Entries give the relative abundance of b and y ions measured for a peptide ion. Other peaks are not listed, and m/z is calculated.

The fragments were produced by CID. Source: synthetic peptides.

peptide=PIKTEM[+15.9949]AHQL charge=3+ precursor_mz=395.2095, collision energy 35
```
462.734,100 b8++
526.763,60 b9++
543.784,43 y9++
487.242,41 y8++
211.144,11 b2
260.160,11 y2
372.671,10 y6++
132.102,7 y1
440.287,4 b4
468.257,4 y4
339.239,3 b3
615.292,3 y5
423.195,1 y7++
845.382,1 y7
```

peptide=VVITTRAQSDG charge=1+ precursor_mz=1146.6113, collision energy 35
```
1071.579,100 b10
670.425,3 b6
741.462,2 b7
835.390,2 y8
956.552,2 b9
734.343,1 y7
869.520,1 b8
```

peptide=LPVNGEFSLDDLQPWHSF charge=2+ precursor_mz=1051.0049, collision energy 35
```
673.309,100 y5
1029.479,80 y8
1428.701,46 b13
994.463,41 y17++
896.402,35 y15++
968.465,33 b17++
957.504,32 b9
1344.622,28 y11
1187.558,25 b11
924.949,22 b16++
1300.642,22 b12
914.452,21 y7
1144.506,20 y9
390.177,18 y3
1072.531,15 b10
746.349,14 y12++
844.420,14 b8
610.320,13 b6
1491.690,13 y12
1677.754,11 y14
810.870,9 y13++
1257.590,9 y10
945.936,8 y16++
1791.797,8 y15
576.257,7 y4
801.368,6 y6
839.381,5 y14++
1620.733,5 y13
757.388,4 b7
310.213,2 b3
481.277,2 b5
629.299,2 y10++
1848.891,2 b16
```

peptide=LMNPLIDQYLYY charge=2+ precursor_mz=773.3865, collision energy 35
```
682.396,100 b6
864.377,60 y6
1201.629,22 b10
345.145,10 y2
977.461,7 y7
1364.692,7 b11
569.312,6 b5
749.350,5 y5
1088.544,5 b9
1187.598,5 y9
621.292,4 y4
925.481,4 b8
359.175,3 b3
797.423,3 b7
458.229,1 y3
```

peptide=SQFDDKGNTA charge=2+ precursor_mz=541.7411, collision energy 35
```
867.384,100 y8
216.098,43 b2
497.217,32 b9++
720.316,22 y7
363.166,11 b3
498.225,10 y9++
892.380,10 b8
605.289,7 y6
721.315,7 b6
478.193,5 b4
593.220,5 b5
191.103,4 y2
490.262,4 y5
434.196,3 y8++
778.337,3 b7
360.662,1 y7++
446.693,1 b8++
```

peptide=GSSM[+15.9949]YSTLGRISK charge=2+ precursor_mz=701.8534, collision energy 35
```
560.352,100 y5
861.515,77 y8
673.436,56 y6
586.311,55 y10++
1024.579,42 y9
774.483,40 y7
1169.562,39 b11
1256.594,27 b12
234.145,21 y2
347.229,21 y3
542.192,19 b5
629.224,19 b6
1056.478,19 b10
528.743,15 b10++
585.285,15 b11++
628.801,15 b12++
503.330,13 y4
843.355,8 b8
379.128,6 b4
512.793,6 y9++
387.745,5 y7++
431.261,3 y8++
900.377,3 b9
337.221,2 y6++
```

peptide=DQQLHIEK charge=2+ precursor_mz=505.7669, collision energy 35
```
767.441,100 y6
526.298,71 y4
864.421,67 b7
639.382,64 y5
448.253,61 y7++
389.239,53 y3
735.378,53 b6
622.294,46 b5
244.093,38 b2
372.151,32 b3
276.155,28 y2
485.235,25 b4
147.113,6 y1
384.224,3 y6++
432.714,3 b7++
```

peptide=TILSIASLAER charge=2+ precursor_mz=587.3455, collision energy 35
```
646.352,100 y6
959.552,80 y9
575.315,54 y5
846.468,48 y8
375.199,31 y3
759.436,24 y7
480.280,23 y9++
215.139,20 b2
528.339,17 b5
304.162,16 y2
488.283,16 y4
328.223,12 b3
415.255,9 b4
599.376,9 b6
799.492,8 b8
870.529,8 b9
686.408,4 b7
999.572,4 b10
175.119,2 y1
536.822,1 y10++
```

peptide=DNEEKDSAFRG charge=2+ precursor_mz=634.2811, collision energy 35
```
576.768,100 y10++
652.305,89 y6
537.278,81 y5
780.400,64 y7
909.442,44 y8
616.257,28 b5
731.284,23 b6
450.246,16 y4
379.209,14 y3
455.225,12 y8++
519.746,11 y9++
596.765,11 b10++
230.077,10 b2
359.120,10 b3
488.162,10 b4
1038.485,7 y9
390.704,6 y7++
232.140,4 y2
889.353,4 b8
818.316,2 b7
1036.422,2 b9
```

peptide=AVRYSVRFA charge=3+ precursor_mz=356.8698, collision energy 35
```
449.748,100 y7++
499.283,29 y8++
393.224,23 y3
490.277,18 b4
492.293,16 y4
338.692,12 b6++
289.158,10 b5++
171.113,8 b2
416.743,8 b7++
327.214,6 b3
577.309,5 b5
579.325,4 y5
246.650,3 y4++
290.166,3 y5++
237.123,2 y2
```

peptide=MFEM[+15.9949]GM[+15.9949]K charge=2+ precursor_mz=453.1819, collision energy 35
```
627.248,100 y5
774.316,53 y6
279.116,32 b2
387.662,17 y6++
498.205,15 y4
408.159,11 b3
759.251,8 b6
351.170,7 y3
555.194,4 b4
147.113,2 y1
294.148,2 y2
314.127,1 y5++
```

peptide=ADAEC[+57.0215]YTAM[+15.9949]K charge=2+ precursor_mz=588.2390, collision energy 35
```
789.327,100 y6
495.207,76 y8++
466.233,46 y4
629.296,46 y5
918.370,30 y7
547.182,23 b5
365.185,21 y3
989.407,21 y8
710.245,19 b6
387.151,17 b4
1029.365,16 b9
258.108,11 b3
811.293,11 b7
294.148,9 y2
552.720,9 y9++
395.167,7 y6++
459.688,7 y7++
882.330,6 b8
187.071,4 b2
```

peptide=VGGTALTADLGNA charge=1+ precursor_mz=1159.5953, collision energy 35
```
1070.548,100 b12
899.483,49 b10
786.399,37 b9
956.505,29 b11
661.315,17 y7
671.372,14 b8
774.399,11 y8
845.436,11 y9
1003.505,11 y11
1060.527,5 y12
499.287,4 b6
946.484,4 y10
560.267,3 y6
600.335,3 b7
489.230,2 y5
```